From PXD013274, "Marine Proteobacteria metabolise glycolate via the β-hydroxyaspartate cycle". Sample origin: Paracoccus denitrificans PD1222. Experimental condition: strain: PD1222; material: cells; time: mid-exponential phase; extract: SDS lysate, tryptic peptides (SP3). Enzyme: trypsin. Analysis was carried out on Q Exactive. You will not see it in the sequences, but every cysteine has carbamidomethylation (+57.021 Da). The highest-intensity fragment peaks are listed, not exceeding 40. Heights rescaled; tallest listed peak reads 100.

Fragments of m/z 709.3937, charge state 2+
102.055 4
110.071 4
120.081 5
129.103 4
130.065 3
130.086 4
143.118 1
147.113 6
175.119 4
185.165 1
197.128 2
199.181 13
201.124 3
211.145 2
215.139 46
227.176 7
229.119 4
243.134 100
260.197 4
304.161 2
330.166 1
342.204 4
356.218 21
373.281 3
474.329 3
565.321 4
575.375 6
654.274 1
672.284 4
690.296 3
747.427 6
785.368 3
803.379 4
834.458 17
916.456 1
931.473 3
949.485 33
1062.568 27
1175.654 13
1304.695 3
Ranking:
1. IEILDSGDTTLLK (secure)
Mods: none
Calculated mass: 1416.7712 Da
Error: +1.2 ppm
Share of listed intensity explained: 87%
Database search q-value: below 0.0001
Organism: Paracoccus denitrificans
Fragment ions:
  243.134 b2
  215.139 a2
  949.485 y9
  1062.568 y10
  356.218 b3
  834.458 y8
  1175.654 y11
  199.181 int IL-CO
  227.176 int IL
  575.375 y5
  147.113 y1
  747.427 y7
  129.103 y1-H2O
  342.204 int ILD
  260.197 y2
  130.086 y1-NH3
  102.055 E immonium
  229.119 int LD
  1304.695 y12
  474.329 y4
  373.281 y3
  201.124 int LD-CO
  931.473 y9-H2O